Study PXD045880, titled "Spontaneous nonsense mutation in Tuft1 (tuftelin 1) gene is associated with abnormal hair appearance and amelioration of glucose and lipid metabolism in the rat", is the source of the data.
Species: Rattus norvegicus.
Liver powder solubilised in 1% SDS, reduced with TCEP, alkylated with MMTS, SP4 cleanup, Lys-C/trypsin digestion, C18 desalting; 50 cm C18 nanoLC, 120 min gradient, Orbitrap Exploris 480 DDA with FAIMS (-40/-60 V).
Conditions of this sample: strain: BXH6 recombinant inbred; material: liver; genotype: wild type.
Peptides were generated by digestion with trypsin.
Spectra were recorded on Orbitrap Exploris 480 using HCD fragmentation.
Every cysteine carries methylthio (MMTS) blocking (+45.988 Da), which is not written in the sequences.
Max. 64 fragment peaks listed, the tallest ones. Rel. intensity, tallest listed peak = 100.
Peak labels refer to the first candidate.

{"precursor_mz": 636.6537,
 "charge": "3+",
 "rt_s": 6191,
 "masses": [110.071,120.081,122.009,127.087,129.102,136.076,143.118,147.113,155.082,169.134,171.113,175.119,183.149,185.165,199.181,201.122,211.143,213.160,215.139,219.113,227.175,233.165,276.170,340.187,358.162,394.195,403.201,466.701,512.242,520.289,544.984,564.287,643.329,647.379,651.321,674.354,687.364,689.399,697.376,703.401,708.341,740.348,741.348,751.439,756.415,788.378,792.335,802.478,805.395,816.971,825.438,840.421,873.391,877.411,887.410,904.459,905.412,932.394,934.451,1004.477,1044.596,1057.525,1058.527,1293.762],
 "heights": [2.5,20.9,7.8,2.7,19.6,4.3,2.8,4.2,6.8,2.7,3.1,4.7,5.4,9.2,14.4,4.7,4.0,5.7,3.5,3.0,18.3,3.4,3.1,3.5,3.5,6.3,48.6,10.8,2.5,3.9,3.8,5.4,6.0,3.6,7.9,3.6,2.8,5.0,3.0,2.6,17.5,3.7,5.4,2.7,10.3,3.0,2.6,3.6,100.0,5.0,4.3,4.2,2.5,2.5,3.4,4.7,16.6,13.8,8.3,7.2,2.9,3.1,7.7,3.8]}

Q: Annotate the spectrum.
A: imm F at 120.081, int. PG-CO at 127.087, int. GI-CO at 143.118, int. PG at 155.082, int. GI at 171.113, y1+ at 175.119, a2+ at 199.181, b2+ at 227.175, y8-H2O++ at 394.195, y8++ at 403.201, y5+ at 564.287, b6+ at 643.329, y6+ at 651.321, y7+ at 708.341, b7+ at 756.415, y8+ at 805.395, a8+ at 877.411, y9+ at 904.459, b8+ at 905.412, b9+ at 1004.477

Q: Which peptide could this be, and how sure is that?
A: LLEETGICVVPGSGFGQR, probability 99%

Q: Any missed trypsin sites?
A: Zero.

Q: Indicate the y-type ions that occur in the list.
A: y1, y5, y6, y7, y8 and y9.

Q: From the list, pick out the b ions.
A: b2, b6, b7, b8 and b9.

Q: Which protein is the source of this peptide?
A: alanine transaminase (Gpt2, Q7TP13), residues 595 to 612; the same sequence is also encoded elsewhere (other genes: 1).